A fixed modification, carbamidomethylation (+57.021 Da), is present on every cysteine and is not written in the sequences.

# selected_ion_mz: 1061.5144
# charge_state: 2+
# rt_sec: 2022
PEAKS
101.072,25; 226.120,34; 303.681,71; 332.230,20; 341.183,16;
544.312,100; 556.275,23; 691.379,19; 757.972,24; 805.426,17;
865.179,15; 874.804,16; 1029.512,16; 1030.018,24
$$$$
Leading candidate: TPQQTSASQQM[+15.9949]LNFPDKGK [very likely, 90%]
Formula: C89H144N26O32S
Explained intensity: 60%
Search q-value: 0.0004
From protein: SWI/SNF complex subunit SMARCC2 (SMARCC2, Q8TAQ2)
Position in protein: 548-566
Order not fixed by the main ion series: T1-T5, S6-L12, P15-D16, K17-K19
Peak assignments: y3 = 332.230; y5 = 544.312; y6 = 691.379; y7 = 805.426; b5 = 556.275; int PQ = 226.120; int PDK = 341.183; Q immonium = 101.072

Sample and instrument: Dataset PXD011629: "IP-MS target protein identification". The sample: material: SDS-PAGE gel band of immunoprecipitate; treatment: immunoprecipitation with monoclonal antibody; extract: antibody pull-down, in-gel digest. Cleavage enzyme: trypsin. Which fragmentation method? HCD.